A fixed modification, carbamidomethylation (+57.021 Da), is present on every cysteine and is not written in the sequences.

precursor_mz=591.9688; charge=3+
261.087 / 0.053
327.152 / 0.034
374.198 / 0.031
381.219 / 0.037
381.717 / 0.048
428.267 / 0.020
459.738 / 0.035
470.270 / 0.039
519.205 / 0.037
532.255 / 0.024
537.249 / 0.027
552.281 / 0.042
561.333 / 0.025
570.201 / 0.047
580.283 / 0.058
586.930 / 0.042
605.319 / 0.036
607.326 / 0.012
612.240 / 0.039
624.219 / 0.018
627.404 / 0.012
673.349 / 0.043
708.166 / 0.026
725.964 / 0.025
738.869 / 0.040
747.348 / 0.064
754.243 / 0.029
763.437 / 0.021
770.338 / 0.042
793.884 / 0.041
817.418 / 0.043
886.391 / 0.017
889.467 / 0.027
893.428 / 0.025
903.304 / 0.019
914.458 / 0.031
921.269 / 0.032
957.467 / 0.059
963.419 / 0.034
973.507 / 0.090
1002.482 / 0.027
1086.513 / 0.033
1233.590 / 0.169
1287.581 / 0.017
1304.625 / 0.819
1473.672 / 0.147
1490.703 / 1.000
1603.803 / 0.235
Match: GLLWAMEPDRPFWR
Chance of being right: 98%
Modifications: none | Elemental formula: C84H120N22O19S | Calculated mass: 1772.8821 Da | Share of listed intensity explained: 68% | Backbone bonds with an ion: 7 of 13 | Termini: one end was not made by the enzyme
Ions assigned:
- 605.319: y4
- 381.219: y5++ +R
- 973.507: y7 +PD
- 1233.590: y9 +ME
- 1304.625: y10 +A
- 1490.703: y11 +W
- 1603.803: y12 +L
- 470.270: b4
- 1287.581: y10-NH3
- 1473.672: y11-NH3
- 793.884: y12-NH3++

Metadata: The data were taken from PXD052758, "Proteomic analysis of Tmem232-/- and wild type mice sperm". The sample under study is from Mus musculus. Conditions of this sample: material: sperm from caudal epididymis; time: 8 weeks old; multiplexed genotypes: Tmem232 knockout and wild type. The digesting enzyme was trypsin. The data come from timsTOF Pro. Multiply charged fragments may be listed at their singly charged m/z, since the data were charge-deconvoluted.